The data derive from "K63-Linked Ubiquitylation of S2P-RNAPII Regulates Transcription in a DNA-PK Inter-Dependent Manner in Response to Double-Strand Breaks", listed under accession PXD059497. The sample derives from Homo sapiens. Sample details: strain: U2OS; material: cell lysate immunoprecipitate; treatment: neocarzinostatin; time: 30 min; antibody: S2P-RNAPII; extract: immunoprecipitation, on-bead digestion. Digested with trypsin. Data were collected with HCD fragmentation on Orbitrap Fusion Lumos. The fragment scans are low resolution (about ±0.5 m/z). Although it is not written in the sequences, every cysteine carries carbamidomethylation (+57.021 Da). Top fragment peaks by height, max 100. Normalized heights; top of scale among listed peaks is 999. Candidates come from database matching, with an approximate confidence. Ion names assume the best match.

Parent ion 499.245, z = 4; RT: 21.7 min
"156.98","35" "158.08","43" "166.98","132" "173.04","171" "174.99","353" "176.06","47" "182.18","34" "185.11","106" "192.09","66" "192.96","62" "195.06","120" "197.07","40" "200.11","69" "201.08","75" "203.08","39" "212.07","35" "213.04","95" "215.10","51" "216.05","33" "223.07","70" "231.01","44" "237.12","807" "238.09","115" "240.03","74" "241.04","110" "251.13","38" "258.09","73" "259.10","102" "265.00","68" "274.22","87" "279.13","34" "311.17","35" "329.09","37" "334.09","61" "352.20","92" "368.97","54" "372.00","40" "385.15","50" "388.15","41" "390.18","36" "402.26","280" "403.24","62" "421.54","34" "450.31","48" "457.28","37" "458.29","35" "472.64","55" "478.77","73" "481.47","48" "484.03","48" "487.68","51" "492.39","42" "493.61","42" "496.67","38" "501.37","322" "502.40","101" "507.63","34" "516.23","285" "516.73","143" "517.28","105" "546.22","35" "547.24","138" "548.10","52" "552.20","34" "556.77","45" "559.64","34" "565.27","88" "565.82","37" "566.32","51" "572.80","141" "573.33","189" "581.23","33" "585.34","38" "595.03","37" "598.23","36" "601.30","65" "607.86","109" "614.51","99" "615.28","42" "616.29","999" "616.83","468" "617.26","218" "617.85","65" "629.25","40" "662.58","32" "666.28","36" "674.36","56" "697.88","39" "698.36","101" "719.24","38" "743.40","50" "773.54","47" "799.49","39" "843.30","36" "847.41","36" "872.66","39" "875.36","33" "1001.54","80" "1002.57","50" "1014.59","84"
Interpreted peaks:
174.99: y1 +R
274.22: y2 +V
402.26: y3 +K
501.37: y4 +V
614.51: y5 +L
743.40: y6 +E
1001.54: y8 +EE
565.27: y9(2+) +K
674.36: y11(2+) +M[Oxidation]A
258.09: b2 +QE
516.23: b4 +EE
241.04: b2-NH3
629.25: b5-H2O
403.24: y3 13C
502.40: y4 13C
1002.57: y8 13C
Peptide call: QEEEMM[Oxidation]AKEEELVKVR, 85% / QEEEM[Oxidation]MAKEEELVKVR, 15%
Same sequence; the site is what is uncertain.
Molecular formula: C82H140N22O31S2
Monoisotopic mass: 1992.9496 Da
Explained intensity: 23%
Cleavages seen: 11 of 15
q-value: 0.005
From protein: Myosin-9 (MYH9, P35579)
Protein positions: 843-858
Precursor neutral mass: 1992.951 Da